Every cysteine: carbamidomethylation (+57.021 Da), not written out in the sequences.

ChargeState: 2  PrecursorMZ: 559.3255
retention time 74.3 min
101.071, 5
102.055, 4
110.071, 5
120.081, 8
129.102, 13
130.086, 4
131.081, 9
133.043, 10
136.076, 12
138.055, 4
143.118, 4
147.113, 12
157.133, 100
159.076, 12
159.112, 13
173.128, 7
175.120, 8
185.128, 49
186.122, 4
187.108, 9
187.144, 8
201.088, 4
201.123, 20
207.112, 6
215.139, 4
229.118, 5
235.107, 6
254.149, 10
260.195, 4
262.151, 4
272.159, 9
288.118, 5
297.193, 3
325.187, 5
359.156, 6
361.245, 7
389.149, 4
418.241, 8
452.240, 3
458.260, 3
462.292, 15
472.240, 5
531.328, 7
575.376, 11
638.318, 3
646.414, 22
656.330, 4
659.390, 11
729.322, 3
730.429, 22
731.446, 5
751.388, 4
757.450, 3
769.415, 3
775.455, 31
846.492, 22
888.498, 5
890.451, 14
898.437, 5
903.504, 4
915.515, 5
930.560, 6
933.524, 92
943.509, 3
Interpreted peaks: 147.113 = y1 +K | 260.195 = y2 +L | 361.245 = y3 +T | 462.292 = y4 +T | 575.376 = y5 +I | 646.414 = y6 +A | 775.455 = y7 +E | 846.492 = y8 +A | 933.524 = y9 +S | 185.128 = b2 +AL | 272.159 = b3 +S | 472.240 = b5 +AE | 129.102 = y1-H2O | 130.086 = y1-NH3 | 757.450 = y7-H2O | 915.515 = y9-H2O | 458.260 = y9-H2O++ | 254.149 = b3-H2O | 325.187 = b4-H2O | 157.133 = a2 | 131.081 = int(SA-CO) | 159.076 = int(SA) | 173.128 = int(LS-CO) | 187.144 = int(IT-CO) | 201.088 = int(AE) | 201.123 = int(LS) | 215.139 = int(IT) | 288.118 = int(SAE) | 359.156 = int(SAEA) | 102.055 = Imm-E
Ranked matches:
- ALSAEAITTLK - 99%
Molecular formula: C49H88N12O17
Calculated mass: 1116.6390 Da
Mass error: -2.3 ppm
Bonds covered: 9 of 10
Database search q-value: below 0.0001
Protein match: Uncharacterized protein (pRL90209, Q1M946)
Protein's organism: Rhizobium johnstonii
Neutral mass: 1116.636 Da
Residues whose order the peaks leave open: A1-L2
Further peaks fit a co-eluting peptide: DLCAQLGVSR [z=2] - 175.120 = y1 | 229.118 = b2 | 262.151 = y2 | 389.149 = b3 | 418.241 = y4 | 531.328 = y5 | 890.451 = y8

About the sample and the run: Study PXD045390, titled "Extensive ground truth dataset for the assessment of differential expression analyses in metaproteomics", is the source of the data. Digestion was done with trypsin. Instrument: Orbitrap Exploris 480 (fragmentation by HCD).